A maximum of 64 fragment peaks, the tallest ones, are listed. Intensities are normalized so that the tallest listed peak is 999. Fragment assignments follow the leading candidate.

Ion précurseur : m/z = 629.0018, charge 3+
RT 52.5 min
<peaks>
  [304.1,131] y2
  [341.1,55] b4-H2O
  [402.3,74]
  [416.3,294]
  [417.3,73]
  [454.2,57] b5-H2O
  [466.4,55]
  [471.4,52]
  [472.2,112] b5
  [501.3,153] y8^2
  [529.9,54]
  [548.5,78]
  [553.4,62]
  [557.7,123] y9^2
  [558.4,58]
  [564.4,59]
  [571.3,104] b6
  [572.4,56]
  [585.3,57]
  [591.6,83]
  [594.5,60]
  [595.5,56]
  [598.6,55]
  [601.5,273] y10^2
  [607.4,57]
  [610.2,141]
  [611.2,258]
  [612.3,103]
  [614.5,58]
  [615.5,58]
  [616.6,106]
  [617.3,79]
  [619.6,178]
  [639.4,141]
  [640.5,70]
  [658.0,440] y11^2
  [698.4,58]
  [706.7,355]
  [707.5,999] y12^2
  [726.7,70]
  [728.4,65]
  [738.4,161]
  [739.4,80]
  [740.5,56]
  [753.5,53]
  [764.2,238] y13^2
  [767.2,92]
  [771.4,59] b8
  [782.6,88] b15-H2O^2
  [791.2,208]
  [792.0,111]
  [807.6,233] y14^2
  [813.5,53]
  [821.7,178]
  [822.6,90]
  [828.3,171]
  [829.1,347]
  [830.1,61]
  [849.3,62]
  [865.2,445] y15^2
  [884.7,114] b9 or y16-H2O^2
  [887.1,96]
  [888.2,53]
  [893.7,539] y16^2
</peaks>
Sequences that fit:
1) VGDSLVLSIPEKDIDER (confident, 99%)
Mass error: -0.2 ppm
Intensity explained: 46%
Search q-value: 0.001

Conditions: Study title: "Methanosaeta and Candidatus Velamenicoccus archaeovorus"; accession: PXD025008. Sample details: run type: fraction series; organism: Methanosaeta and Candidatus Velamenicoccus archaeovorus (enrichment culture); material: cells; medium: methanogenic medium with limonene as carbon source; fraction: gel slice 10. Protease: trypsin. The peptide ions were fragmented by CID; the mass spectrometer was LTQ Orbitrap Velos. Fragments were measured at unit resolution, so match them within 0.5 m/z.